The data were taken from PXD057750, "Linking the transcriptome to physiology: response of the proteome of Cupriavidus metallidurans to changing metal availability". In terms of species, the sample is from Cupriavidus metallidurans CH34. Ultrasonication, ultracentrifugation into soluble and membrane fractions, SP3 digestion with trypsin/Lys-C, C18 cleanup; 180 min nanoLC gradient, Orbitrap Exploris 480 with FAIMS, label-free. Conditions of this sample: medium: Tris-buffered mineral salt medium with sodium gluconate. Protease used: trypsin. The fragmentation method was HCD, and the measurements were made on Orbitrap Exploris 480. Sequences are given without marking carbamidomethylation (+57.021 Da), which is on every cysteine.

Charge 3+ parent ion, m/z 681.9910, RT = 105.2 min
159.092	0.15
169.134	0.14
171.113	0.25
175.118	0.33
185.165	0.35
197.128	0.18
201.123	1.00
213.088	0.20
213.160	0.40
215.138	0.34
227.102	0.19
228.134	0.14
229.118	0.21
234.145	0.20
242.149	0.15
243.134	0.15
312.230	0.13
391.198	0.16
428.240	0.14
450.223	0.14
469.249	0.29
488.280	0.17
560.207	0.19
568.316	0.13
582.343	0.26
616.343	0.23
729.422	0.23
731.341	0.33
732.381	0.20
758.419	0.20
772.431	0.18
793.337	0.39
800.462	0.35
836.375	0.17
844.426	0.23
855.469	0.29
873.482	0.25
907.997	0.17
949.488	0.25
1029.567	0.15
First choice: EIVYLNYAAVDPDMTN[+0.9840]SK
Match confidence: 50%
Ion assignments: y(2) +SK at 234.145 | y(4) +TN[+0.9840] at 450.223 | y(7) +PDM at 793.337 | b(2) +EI at 243.134 | b(6) at 732.381 | a(2) at 215.138